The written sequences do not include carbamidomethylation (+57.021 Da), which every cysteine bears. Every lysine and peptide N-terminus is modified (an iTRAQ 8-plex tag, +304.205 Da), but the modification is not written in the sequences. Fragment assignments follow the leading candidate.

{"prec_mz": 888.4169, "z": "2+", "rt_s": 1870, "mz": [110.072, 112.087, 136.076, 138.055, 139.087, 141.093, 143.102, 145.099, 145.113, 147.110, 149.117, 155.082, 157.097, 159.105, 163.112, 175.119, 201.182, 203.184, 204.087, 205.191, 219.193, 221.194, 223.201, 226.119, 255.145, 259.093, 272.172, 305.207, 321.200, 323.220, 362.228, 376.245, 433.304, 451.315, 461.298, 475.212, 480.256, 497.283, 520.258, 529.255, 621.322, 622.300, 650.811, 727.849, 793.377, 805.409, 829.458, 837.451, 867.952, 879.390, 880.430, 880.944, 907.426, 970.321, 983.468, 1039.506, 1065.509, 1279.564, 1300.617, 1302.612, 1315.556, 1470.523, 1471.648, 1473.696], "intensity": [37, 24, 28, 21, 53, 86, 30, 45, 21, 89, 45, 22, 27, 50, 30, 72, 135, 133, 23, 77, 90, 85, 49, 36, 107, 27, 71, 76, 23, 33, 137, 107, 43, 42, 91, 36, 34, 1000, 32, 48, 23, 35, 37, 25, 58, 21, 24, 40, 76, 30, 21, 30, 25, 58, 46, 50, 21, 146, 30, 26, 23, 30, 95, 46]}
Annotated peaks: y1 +R (175.119) | y2 +P (272.172) | y4 +PQ (497.283) | y8 (983.468) | y11 +CGD (1315.556) | b1 +G (362.228) | b2 +V (461.298) | b3 +C (621.322) | b5 +GD (793.377) | b6 +N (907.426) | b9 +WAD (1279.564) | y2-NH3 (255.145) | y4-NH3 (480.256) | a2 (433.304) | internal PQ (226.119) | imm R-NH3 (112.087)
Proposed peptide: GVCGDNWADPQPR (prob. 99%)
Modifications: only the fixed ones; Mass error: -9.6 ppm; Share of listed intensity explained: 46%; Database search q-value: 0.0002; Precursor neutral mass: 1774.819 Da; Order taken from the database: G4-D5, W7-D9, P10-Q11

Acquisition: Sample organism: Penaeus vannamei. Sample conditions: material: hepatopancreas; treatment: white spot syndrome virus infection; time: 12 h post infection. Proteins were proteolysed with trypsin. Instrument | Q Exactive HF.